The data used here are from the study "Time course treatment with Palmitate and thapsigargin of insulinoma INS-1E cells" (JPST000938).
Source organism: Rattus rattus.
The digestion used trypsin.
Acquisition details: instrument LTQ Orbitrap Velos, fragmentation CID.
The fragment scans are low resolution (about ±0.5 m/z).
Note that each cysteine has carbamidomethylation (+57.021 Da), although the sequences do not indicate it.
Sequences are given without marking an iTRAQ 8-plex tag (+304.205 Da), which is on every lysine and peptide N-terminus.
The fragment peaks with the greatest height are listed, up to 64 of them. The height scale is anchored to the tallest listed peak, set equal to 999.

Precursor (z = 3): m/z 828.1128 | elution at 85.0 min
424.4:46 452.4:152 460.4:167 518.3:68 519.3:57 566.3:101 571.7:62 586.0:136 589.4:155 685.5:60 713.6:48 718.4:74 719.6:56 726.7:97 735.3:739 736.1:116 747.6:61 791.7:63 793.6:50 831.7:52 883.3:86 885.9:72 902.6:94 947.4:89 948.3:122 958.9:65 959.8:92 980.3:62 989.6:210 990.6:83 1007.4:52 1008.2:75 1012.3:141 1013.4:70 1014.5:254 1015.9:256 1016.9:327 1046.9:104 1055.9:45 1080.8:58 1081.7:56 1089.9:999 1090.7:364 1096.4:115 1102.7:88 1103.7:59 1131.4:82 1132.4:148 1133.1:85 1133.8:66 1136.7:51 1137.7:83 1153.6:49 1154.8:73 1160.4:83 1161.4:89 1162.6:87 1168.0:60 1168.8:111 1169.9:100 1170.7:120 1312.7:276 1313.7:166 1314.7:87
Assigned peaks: {"460.4": "y4", "589.4": "y5 +E", "718.4": "y6 +E", "831.7": "y7 +L", "902.6": "y8 +A", "989.6": "y9 +S", "1102.7": "y10 +L", "1312.7": "y12 +PL", "735.3": "y13(2+) +R", "452.4": "b1 +F", "566.3": "b2 +N", "713.6": "b3 +F", "1014.5": "b6 +DAD", "1170.7": "b7 +R", "586.0": "b7(2+)", "747.6": "b10(2+) +PLL", "883.3": "b13(2+) +SAL", "1012.3": "b15(2+) +EE", "1055.9": "b16(2+) +S", "1154.8": "b18(2+) +VV", "1153.6": "b7-17", "424.4": "a1", "685.5": "a3", "990.6": "y9 M+1", "1103.7": "y10 M+1", "1313.7": "y12 M+1"}
First choice: FNFDADRPLLSALEESVVR 99%
Theoretical neutral mass: 2481.3170 Da
Mass error: -0.2 ppm
Matched intensity: 43%
Cleavages seen: 14 of 18
Source protein: Nonsense-mediated mRNA decay factor (Smg5, E9PU03)
Protein positions: 748-766
Precursor neutral mass: 2481.317 Da
Order not shown by the fragments: D4-D6, P8-L9